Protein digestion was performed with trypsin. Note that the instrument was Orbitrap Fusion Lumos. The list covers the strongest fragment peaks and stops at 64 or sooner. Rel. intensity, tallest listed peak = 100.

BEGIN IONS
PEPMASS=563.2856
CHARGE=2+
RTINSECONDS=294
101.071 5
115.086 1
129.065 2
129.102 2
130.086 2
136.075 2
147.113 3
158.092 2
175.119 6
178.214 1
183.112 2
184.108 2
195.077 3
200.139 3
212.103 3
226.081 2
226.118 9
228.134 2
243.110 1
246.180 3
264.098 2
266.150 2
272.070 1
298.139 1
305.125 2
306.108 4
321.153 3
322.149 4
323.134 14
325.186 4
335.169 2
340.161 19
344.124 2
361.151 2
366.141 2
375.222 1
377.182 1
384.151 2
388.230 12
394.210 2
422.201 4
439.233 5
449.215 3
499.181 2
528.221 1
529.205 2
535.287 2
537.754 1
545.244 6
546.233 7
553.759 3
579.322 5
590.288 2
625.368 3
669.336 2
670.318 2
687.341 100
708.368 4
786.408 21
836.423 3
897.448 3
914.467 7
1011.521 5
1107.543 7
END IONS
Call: NPQVPSDGGVR [almost certain]
Modified residues: none | Molecular formula: C46H76N16O17 | Error: -0.7 ppm | Explained intensity: 71% | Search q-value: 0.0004 | Order taken from the database: S6-D7, G8-V10
Fragment matches: 101.071 [Q immonium] | 158.092 [y1-17] | 175.119 [y1] | 184.108 [a2] | 195.077 [b2-17] | 200.139 [int QV-28] | 212.103 [b2] | 226.118 [int PQ] | 228.134 [int QV] | 322.149 [b3-18] | 323.134 [b3-17] | 325.186 [int PQV] | 335.169 [y7-18^2] | 340.161 [b3] | 388.230 [y4] | 422.201 [b4-17] | 439.233 [b4] | 590.288 [y6] | 669.336 [y7-18] | 670.318 [y7-17] | 687.341 [y7] | 786.408 [y8] | 897.448 [y9-17] | 914.467 [y9] | 1011.521 [y10]